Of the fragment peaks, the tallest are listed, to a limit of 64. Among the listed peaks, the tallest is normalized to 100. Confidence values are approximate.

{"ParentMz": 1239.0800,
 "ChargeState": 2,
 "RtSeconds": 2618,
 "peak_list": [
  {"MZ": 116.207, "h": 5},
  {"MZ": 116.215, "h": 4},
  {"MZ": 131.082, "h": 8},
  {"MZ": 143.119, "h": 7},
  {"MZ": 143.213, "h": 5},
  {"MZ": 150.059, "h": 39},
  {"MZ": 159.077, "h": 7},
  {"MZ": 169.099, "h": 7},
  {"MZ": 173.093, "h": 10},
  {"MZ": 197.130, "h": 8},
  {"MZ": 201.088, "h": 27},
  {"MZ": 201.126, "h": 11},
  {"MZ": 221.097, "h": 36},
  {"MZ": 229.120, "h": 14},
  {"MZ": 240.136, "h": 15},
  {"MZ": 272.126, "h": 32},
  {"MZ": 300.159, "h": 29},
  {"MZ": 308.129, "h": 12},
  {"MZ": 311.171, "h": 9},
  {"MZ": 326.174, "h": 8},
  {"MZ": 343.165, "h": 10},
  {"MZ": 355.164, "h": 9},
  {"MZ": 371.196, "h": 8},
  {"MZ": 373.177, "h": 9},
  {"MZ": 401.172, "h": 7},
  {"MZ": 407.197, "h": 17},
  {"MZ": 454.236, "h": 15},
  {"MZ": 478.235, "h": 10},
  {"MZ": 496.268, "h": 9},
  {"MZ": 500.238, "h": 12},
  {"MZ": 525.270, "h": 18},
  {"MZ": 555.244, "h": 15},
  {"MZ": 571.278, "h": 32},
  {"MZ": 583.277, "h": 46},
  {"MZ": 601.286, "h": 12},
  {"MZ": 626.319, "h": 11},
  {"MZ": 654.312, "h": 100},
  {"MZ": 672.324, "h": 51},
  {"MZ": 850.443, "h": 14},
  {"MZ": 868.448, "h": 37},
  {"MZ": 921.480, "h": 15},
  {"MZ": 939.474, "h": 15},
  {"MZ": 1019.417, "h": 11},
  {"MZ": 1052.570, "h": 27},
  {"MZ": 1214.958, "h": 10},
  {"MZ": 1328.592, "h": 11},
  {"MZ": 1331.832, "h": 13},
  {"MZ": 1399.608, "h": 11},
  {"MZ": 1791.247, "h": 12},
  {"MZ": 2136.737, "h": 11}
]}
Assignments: {"150.059": "y(1)", "221.097": "y(2)", "308.129": "y(3)", "407.197": "y(4)", "478.235": "y(5)", "229.120": "b(2)", "300.159": "b(3)", "371.196": "b(4)", "500.238": "b(5)", "571.278": "b(6)", "672.324": "b(7)", "868.448": "b(9)", "1052.570": "b(11)", "654.312": "b(7)-H2O", "850.443": "b(9)-H2O", "921.480": "b(10)-H2O", "201.126": "a(2)", "131.082": "int SA-CO", "159.077": "int SA", "173.093": "int AT", "197.130": "int PV", "201.088": "int EA", "272.126": "int EAA", "343.165": "int AAEA", "373.177": "int AEAT", "401.172": "int EAAE"}
Putative peptide: VEAAEATPVALDSDTSGAENAAVSAM 99%
Mods: none; Formula: C101H165N27O43S; Mass error: +7.2 ppm; Matched intensity: 67%; Bond coverage: 13 of 25; From protein: Coiled-coil domain-containing protein 97 (CCDC97, Q96F63); Position in protein: 41-66; Protein's organism: Homo sapiens; Measured neutral mass: 2476.145 Da

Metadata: This one is from Homo sapiens. The experiment used HCD for fragmentation.